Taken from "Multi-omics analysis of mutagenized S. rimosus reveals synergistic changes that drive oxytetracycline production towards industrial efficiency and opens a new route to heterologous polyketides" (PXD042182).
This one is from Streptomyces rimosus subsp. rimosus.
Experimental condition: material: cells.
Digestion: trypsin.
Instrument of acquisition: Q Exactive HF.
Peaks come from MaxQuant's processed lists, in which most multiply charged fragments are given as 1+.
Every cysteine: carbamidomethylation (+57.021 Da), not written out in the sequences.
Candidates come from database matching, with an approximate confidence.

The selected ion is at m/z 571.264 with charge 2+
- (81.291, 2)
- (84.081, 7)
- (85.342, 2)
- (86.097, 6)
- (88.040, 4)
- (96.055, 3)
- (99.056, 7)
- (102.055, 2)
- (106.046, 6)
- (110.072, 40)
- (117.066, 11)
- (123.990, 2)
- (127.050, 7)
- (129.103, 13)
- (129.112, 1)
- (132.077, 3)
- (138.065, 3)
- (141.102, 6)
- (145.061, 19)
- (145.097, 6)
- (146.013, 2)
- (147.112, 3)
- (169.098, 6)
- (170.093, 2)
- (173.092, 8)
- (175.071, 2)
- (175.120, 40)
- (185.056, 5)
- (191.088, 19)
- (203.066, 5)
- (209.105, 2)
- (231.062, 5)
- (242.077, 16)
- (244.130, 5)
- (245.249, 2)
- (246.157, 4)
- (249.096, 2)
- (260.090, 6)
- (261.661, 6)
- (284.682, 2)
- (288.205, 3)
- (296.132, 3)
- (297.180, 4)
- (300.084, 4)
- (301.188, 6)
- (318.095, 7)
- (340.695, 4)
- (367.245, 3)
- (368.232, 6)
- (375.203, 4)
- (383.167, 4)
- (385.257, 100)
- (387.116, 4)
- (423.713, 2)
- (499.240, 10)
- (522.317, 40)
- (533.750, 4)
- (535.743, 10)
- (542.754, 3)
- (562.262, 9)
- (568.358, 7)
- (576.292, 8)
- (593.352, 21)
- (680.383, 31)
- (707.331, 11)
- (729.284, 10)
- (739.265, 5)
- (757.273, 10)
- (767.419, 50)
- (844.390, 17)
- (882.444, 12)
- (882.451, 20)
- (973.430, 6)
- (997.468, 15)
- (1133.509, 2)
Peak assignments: 175.120 is y1, 288.205 is y2, 385.257 is y3, 522.317 is y4, 593.352 is y5, 297.180 is y5++, 680.383 is y6, 340.695 is y6++, 767.419 is y7, 882.444 is y8, 997.468 is y9, 499.240 is y9++, 542.754 is y10++, 145.061 is b2, 260.090 is b3, 757.273 is b8, 367.245 is y3-H2O, 368.232 is y3-NH3, 375.203 is y7-H2O++, 533.750 is y10-H2O++, 127.050 is b2-H2O, 242.077 is b3-H2O, 739.265 is b8-H2O, 117.066 is a2, 729.284 is a8, 562.262 is precursor-H2O++, 175.071 is int SS, 185.056 is int SD-H2O, 203.066 is int SD, 209.105 is int AH, 231.062 is int DD, 300.084 is int SDD-H2O, 318.095 is int SDD, 383.167 is int SSAH, 86.097 is immonium L/I, 88.040 is immonium D, 110.072 is immonium H
Possible peptides:
1. GSDDSSAHPLR - confident, 99%
Mods: none; Chemical formula: C45H72N16O19; Backbone bonds with an ion: 10 of 10; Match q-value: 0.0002; From protein: histidine kinase (rcsC, A0ABY3YXY5); Protein positions: 149-159; Observed mass: 1140.513 Da